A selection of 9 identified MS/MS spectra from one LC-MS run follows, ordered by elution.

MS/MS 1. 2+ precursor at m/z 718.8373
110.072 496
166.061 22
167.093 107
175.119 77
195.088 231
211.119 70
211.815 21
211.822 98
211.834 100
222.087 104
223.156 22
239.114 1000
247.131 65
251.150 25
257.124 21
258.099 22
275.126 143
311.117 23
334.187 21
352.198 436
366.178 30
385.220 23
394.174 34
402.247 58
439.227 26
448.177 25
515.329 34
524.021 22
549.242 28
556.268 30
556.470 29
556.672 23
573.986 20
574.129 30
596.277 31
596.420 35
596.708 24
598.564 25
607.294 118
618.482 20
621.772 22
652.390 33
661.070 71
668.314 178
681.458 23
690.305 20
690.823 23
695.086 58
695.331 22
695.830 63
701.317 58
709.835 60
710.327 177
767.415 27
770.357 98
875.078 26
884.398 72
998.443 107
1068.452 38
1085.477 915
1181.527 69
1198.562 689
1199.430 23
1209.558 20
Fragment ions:
ion	m/z
y1 +R	175.119
y5	607.294
y6 +Y	770.357
y7 +N	884.398
y8 +N	998.443
y9 +S	1085.477
y10 +I	1198.562
y11^2 +H	668.314
b2 +TH	239.114
b3 +I	352.198
b4 +S	439.227
y9-NH3	1068.452
y10-NH3	1181.527
b3-H2O	334.187
b10-H2O^2	549.242
a2	211.119
prec-H2O^2	709.835
prec-NH3^2	710.327
HI-CO internal	223.156
HI internal	251.150
Imm-H	110.072
What it could be: {"THISNNYGNNFR": "confident, 99%"}
Explained intensity: 71%
Cleavages seen: 8 of 11
Protein: Zinc finger protein 813 (ZNF813, Q6ZN06)
Precursor neutral mass: 1435.660 Da

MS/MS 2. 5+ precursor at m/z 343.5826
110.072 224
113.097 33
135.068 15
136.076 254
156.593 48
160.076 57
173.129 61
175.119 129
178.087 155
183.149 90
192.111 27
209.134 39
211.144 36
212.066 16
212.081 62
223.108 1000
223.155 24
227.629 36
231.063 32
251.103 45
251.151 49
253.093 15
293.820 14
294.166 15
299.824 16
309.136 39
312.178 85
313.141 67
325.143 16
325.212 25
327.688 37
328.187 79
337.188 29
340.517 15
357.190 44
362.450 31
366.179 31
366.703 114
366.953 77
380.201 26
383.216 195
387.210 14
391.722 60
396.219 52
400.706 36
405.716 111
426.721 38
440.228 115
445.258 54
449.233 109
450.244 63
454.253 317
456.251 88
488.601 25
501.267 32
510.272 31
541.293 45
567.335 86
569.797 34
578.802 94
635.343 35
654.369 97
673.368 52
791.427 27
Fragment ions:
ion	m/z
y1 +R	175.119
y2 +H	312.178
y2^2	156.593
y3 +A	383.216
y3^2	192.111
y4 +A	454.253
y4^2	227.629
y5 +L	567.335
y6 +S	654.369
y6^2	327.688
y7 +H	791.427
y7^2	396.219
y9^2 +LD	510.272
y9^3	340.517
y10^2 +H	578.802
y11^2 +L	635.343
y12^3 +P	456.251
y13^3 +P	488.601
b2 +SY	251.103
y2-H2O	294.166
y7-H2O^2	387.210
y9-H2O^2	501.267
y10-H2O^2	569.797
a2	223.108
PL-CO internal	183.149
PL internal	211.144
LH-CO internal	223.155
LH internal	251.151
DH internal	253.093
HLD internal	366.179
PPLH internal	445.258
PPLHLD internal	673.368
Imm-H	110.072
Imm-Y	136.076
What it could be: {"SYPPLHLDHSLAAHR": "confident, 99%"}
Explained intensity: 68%
Cleavages seen: 12 of 14
Protein: E3 ubiquitin-protein ligase ZNRF3 (ZNRF3, Q9ULT6)
Precursor neutral mass: 1712.877 Da

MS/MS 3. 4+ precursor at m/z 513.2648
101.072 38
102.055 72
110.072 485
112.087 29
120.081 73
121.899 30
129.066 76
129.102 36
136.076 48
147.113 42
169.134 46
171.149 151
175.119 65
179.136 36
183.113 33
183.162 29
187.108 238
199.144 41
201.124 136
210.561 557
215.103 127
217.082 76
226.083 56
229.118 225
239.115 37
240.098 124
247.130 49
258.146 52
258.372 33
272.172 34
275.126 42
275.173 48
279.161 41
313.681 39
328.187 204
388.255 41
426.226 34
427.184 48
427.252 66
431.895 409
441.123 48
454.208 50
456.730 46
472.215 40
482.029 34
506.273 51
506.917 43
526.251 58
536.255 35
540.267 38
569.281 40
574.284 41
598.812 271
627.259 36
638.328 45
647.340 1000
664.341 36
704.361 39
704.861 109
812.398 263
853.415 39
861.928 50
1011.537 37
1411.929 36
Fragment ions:
ion	m/z
y1 +K	147.113
y2 +Q	275.173
y3 +I	388.255
y5^2 +HT	313.681
y8 +THF	1011.537
y8^2	506.273
y10^2 +GQ	598.812
y11^2 +P	647.340
y11^3	431.895
y12^2 +N	704.361
y14^2 +SE	812.398
y15^2 +V	861.928
b2 +ID	229.118
b3 +V	328.187
b4 +V	427.252
y1-H2O	129.102
y2-NH3	258.146
y11-H2O^2	638.328
y15-NH3^2	853.415
a2	201.124
VV-CO internal	171.149
VS internal	187.108
VV internal	199.144
DV internal	215.103
SE internal	217.082
TH internal	239.115
Imm-Q	101.072
Imm-E	102.055
Imm-H	110.072
Imm-F	120.081
What it could be: {"IDVVSENPGQTHFHTIQK": "confident, 99%"}
Explained intensity: 68%
Cleavages seen: 11 of 17
Protein: F-box/LRR-repeat protein 3 (FBXL3, Q9UKT7)
Precursor neutral mass: 2049.030 Da

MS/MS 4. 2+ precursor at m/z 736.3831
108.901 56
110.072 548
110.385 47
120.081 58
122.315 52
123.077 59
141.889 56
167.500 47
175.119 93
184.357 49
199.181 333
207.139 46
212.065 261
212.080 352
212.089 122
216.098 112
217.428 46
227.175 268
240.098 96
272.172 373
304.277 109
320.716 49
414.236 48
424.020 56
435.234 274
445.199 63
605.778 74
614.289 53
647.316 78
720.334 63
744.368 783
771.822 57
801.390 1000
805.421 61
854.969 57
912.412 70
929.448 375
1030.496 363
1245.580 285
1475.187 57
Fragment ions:
ion	m/z
y1 +R	175.119
y2 +P	272.172
y3 +Y	435.234
y5 +PD	647.316
y6 +P	744.368
y7 +G	801.390
y8 +Q	929.448
y9 +T	1030.496
y11 +SQ	1245.580
b2 +LL	227.175
y11-H2O^2	614.289
a2	199.181
SQ internal	216.098
What it could be: {"LLSQTQGPPDYPR": "confident, 99%"}
Explained intensity: 62%
Cleavages seen: 9 of 12
Protein: Large ribosomal subunit protein mL49 (MRPL49, Q13405)
Precursor neutral mass: 1470.752 Da

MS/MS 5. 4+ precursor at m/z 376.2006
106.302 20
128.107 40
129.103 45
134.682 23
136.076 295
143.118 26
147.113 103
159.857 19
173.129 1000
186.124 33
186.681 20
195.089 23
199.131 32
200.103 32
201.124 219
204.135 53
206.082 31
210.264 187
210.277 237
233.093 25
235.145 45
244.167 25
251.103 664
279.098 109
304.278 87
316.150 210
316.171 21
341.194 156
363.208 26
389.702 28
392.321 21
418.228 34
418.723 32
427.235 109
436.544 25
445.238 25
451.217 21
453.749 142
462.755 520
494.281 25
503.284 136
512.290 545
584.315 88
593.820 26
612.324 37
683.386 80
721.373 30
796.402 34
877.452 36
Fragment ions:
ion	m/z
y1 +K	147.113
y2 +G	204.135
y3 +H	341.194
y5 +RD	612.324
y6^2 +L	363.208
y7^2 +Q	427.235
y8^2 +A	462.755
y9^2 +V	512.290
y10^2 +Y	593.820
b2 +SL	201.124
b3 +D	316.150
y1-H2O	129.103
y2-H2O	186.124
y7-H2O^2	418.228
y7-NH3^2	418.723
y8-H2O^2	453.749
y9-H2O^2	503.284
a2	173.129
HG internal	195.089
AQ internal	200.103
DY-CO internal	251.103
DY internal	279.098
Imm-Y	136.076
What it could be: {"SLDYVAQLRDHGK": "confident, 99%"}
Explained intensity: 78%
Cleavages seen: 10 of 12
Protein: Probable helicase senataxin (SETX, Q7Z333)
Precursor neutral mass: 1500.773 Da

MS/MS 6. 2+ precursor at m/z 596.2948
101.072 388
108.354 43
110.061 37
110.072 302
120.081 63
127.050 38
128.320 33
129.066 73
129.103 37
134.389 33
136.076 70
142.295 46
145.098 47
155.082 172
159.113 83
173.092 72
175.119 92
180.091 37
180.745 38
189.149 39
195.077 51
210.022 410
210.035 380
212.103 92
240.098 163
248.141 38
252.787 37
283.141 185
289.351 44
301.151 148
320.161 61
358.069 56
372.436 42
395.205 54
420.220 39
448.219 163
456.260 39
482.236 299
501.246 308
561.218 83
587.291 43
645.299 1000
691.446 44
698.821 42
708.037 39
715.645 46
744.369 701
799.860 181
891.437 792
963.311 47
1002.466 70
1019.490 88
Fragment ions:
ion	m/z
y1 +R	175.119
y3 +YG	395.205
y4 +S	482.236
y5 +Y	645.299
y6 +V	744.369
y7 +F	891.437
y8 +Q	1019.490
b2 +AT	173.092
b3 +Q	301.151
b4 +F	448.219
y8-NH3	1002.466
y8-H2O^2	501.246
b2-H2O	155.082
b3-H2O	283.141
a2	145.098
prec-H2O^2	587.291
Imm-Q	101.072
Imm-F	120.081
Imm-Y	136.076
What it could be: {"ATQFVYSYGR": "confident, 99%"}
Explained intensity: 63%
Cleavages seen: 7 of 9
Protein: Transcriptional repressor NF-X1 (NFX1, Q12986)
Precursor neutral mass: 1190.575 Da

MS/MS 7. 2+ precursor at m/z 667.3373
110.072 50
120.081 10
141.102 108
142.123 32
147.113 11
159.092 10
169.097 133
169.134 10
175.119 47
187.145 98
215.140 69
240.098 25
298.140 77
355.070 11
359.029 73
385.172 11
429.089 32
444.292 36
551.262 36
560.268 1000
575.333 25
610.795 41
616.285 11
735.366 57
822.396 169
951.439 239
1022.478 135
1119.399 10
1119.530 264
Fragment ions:
ion	m/z
y1 +R	175.119
y4 +GLV	444.292
y5 +M	575.333
y6 +C[+57.0215]	735.366
y7 +S	822.396
y8 +E	951.439
y9 +A	1022.478
y10 +P	1119.530
y10^2	560.268
y11^2 +T	610.795
b2 +LT	215.140
y10-H2O^2	551.262
a2	187.145
PA-CO internal	141.102
PA internal	169.097
PAE internal	298.140
PAES internal	385.172
What it could be: {"LTPAESC[+57.0215]MGLVR": "confident, 99%"}
Explained intensity: 90%
Cleavages seen: 9 of 11
Protein: BLOC-3 complex member HPS4 (HPS4, Q9NQG7)
Precursor neutral mass: 1332.660 Da

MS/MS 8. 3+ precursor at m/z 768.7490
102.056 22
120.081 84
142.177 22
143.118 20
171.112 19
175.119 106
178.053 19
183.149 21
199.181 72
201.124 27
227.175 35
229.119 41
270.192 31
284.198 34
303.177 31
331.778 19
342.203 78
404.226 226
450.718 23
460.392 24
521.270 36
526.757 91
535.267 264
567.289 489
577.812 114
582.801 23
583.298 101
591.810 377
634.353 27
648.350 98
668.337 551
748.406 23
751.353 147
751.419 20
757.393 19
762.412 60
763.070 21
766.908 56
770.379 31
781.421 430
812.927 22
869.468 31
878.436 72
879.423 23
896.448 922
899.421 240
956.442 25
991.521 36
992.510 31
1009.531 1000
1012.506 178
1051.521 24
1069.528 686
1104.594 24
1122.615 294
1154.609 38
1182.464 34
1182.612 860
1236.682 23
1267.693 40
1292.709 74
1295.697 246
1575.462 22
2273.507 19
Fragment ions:
ion	m/z
y1 +R	175.119
y2 +Q	303.177
y3 +T	404.226
y4 +Y	567.289
y5 +T	668.337
y6 +L	781.421
y7 +D	896.448
y8 +I	1009.531
y9 +I	1122.615
y11 +GL	1292.709
b2 +IR	270.192
b6	770.379
b7 +E	899.421
b8 +L	1012.506
b9 +G	1069.528
b9^2	535.267
b10 +L	1182.612
b10^2	591.810
b11 +I	1295.697
b11^2	648.350
b13^2 +ID	762.412
b15^2 +LT	869.468
y7-H2O	878.436
y7-NH3	879.423
y8-H2O	991.521
y8-NH3	992.510
b9-H2O	1051.521
b9-NH3^2	526.757
b10-H2O^2	582.801
b10-NH3^2	583.298
a10	1154.609
a11	1267.693
prec-NH3^3	763.070
LG-CO internal	143.118
LG internal	171.112
LI-CO internal	199.181
ID-CO internal	201.124
LI internal	227.175
ID internal	229.119
LGL internal	284.198
IID internal	342.203
Imm-E	102.056
What it could be: {"IREQNEELGLIIDLTYTQR": "confident, 99%"}
Explained intensity: 91%
Cleavages seen: 14 of 18
Protein: RNA/RNP complex-1-interacting phosphatase (DUSP11, O75319)
Precursor neutral mass: 2303.225 Da

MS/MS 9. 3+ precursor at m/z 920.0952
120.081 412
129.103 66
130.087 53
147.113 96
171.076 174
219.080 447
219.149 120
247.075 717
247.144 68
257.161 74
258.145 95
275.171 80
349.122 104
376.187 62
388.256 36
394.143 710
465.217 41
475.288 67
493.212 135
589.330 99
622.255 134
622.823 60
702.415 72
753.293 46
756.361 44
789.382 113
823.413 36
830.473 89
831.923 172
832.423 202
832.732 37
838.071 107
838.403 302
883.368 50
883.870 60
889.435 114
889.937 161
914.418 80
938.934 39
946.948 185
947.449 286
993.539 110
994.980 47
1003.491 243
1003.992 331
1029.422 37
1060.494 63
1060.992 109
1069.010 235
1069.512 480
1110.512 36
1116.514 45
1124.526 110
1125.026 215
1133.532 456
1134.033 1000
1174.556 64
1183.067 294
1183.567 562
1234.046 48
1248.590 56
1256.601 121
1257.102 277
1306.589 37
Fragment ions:
ion	m/z
y1 +K	147.113
y2 +Q	275.171
y3 +I	388.256
y4 +S	475.288
y5 +N	589.330
y6 +I	702.415
y7 +Q	830.473
y8 +Y	993.539
y10^2 +NH	622.823
y13^2 +FRD	831.923
y14^2 +D	889.435
y15^2 +D	946.948
y16^2 +L	1003.491
y17^2 +M	1069.010
y18^2 +E	1133.532
y19^2 +V	1183.067
y20^2 +F	1256.601
y20^3	838.071
b2 +DM	247.075
b3 +F	394.143
b4 +V	493.212
b5 +E	622.255
b6 +M	753.293
b14^2	883.368
b21^2	1306.589
y1-H2O	129.103
y1-NH3	130.087
y2-H2O	257.161
y2-NH3	258.145
y13-NH3^2	823.413
y16-NH3^2	994.980
y17-NH3^2	1060.494
y18-H2O^2	1124.526
y18-NH3^2	1125.026
y19-NH3^2	1174.556
b20-NH3^2	1234.046
a2	219.080
a4	465.217
prec-NH3^3	914.418
FV-CO internal	219.149
FV internal	247.144
FVE internal	376.187
Imm-F	120.081
y13^2 M+1	832.423
y20^3 M+1	838.403
b14^2 M+1	883.870
y14^2 M+1	889.937
y15^2 M+1	947.449
y16^2 M+1	1003.992
y17-NH3^2 M+1	1060.992
y17^2 M+1	1069.512
y18^2 M+1	1134.033
y19^2 M+1	1183.567
y20^2 M+1	1257.102
What it could be: {"DMFVEMLDDFRDNHYQINSIQK": "confident, 99%"}
Explained intensity: 94%
Cleavages seen: 17 of 21
Protein: Zinc finger and BTB domain-containing protein 1 (ZBTB1, Q9Y2K1)
Precursor neutral mass: 2757.264 Da

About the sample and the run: Sample from Homo sapiens. Sample conditions: strain: U2OS; material: cells; method: Q Exactive HF; fraction: F4. Proteins were subjected to digestion with trypsin. Fragmentation method: HCD.